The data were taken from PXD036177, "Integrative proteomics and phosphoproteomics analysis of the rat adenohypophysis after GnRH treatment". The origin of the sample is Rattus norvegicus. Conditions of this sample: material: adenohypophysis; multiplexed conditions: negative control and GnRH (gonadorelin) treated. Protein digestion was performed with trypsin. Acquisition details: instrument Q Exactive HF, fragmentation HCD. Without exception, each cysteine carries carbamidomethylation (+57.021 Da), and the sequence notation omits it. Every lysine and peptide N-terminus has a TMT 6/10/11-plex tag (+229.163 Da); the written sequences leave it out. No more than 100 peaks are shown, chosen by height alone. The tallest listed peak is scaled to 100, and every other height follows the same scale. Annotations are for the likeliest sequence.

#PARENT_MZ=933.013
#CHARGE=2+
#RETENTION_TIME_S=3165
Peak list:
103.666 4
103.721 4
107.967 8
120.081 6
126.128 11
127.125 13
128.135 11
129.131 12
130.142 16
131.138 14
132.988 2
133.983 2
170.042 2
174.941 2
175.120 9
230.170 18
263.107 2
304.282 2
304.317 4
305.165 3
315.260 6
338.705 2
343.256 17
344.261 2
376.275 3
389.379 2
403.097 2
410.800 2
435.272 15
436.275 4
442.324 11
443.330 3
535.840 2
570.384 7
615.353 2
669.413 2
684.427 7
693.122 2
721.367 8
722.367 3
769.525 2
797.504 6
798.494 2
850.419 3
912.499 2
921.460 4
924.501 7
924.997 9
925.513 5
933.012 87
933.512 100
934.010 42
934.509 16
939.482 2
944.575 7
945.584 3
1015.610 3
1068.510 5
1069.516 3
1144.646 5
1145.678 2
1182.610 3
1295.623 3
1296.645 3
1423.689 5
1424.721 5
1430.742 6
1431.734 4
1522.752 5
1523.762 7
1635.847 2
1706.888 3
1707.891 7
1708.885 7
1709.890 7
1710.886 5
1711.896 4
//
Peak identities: 175.120 is y1 | 435.272 is y3 | 721.367 is y6 | 850.419 is y7 | 921.460 is y8 | 1068.510 is y9 | 1295.623 is y11 | 1423.689 is y12 | 1522.752 is y13 | 343.256 is b1 | 442.324 is b2 | 570.384 is b3 | 684.427 is b4 | 797.504 is b5 | 944.575 is b6 | 1015.610 is b7 | 1144.646 is b8 | 1430.742 is b11 | 305.165 is y2-NH3 | 315.260 is a1 | 924.501 is p-NH3++ | 933.012 is p++ | 120.081 is imm(F) | 230.170 is intact tag | 126.128 is reporter | 127.125 is reporter | 128.135 is reporter | 129.131 is reporter | 130.142 is reporter | 131.138 is reporter | 344.261 is b1 isotope | 436.275 is y3 isotope | 443.330 is b2 isotope | 722.367 is y6 isotope | 924.997 is p-NH3++ isotope | 933.512 is p++ isotope | 934.010 is p++ 2nd isotope | 934.509 is p++ 3rd isotope | 945.584 is b6 isotope | 1069.516 is y9 isotope | 1431.734 is b11 isotope | 1523.762 is y13 isotope
Suggested sequence: LVQNLFAEGNDLFR
Certainty: confident
Modifications: only the fixed ones; Theoretical neutral mass: 1864.0046 Da; Bond coverage: 10 of 13; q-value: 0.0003; From protein: Zinc finger CCCH-type containing 7B (Zc3h7b, A0ABK0L6W0); Position in protein: 45-58; Precursor neutral mass: 1864.011 Da